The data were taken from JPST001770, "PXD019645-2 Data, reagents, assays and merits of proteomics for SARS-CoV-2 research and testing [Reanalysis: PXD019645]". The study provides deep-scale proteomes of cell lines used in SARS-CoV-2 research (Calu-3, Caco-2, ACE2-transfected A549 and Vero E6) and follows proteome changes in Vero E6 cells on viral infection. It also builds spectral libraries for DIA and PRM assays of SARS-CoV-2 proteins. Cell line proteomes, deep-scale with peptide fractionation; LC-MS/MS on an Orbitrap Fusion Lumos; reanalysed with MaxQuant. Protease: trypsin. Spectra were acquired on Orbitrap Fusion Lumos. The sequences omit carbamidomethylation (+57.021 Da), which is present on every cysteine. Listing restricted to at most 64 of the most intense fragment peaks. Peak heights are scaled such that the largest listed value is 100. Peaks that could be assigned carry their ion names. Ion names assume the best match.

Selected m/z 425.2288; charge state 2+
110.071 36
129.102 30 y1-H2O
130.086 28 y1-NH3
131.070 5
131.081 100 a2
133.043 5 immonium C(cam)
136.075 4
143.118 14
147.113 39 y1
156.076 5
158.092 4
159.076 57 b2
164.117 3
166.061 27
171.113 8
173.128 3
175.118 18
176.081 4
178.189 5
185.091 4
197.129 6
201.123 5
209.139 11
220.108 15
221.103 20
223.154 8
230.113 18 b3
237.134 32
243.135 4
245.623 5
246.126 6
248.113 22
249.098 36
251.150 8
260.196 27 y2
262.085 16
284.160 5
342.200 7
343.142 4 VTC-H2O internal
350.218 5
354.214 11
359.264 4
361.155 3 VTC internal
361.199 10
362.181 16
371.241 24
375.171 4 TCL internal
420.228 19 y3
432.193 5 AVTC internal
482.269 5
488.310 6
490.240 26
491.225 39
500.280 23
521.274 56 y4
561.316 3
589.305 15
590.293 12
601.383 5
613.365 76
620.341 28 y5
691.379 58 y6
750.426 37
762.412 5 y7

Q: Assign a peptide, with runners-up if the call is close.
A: SAAVTCLK, 99%

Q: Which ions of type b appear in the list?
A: b2 and b3.

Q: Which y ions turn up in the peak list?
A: y1, y2, y3, y4, y5, y6 and y7.

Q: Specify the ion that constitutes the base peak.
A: It is a2 at m/z 131.081: the first 2 residues (SA), charge 1+, minus CO.

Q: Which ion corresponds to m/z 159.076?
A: m/z 159.076 is due to b2, that is, the first 2 residues (SA), charge 1+.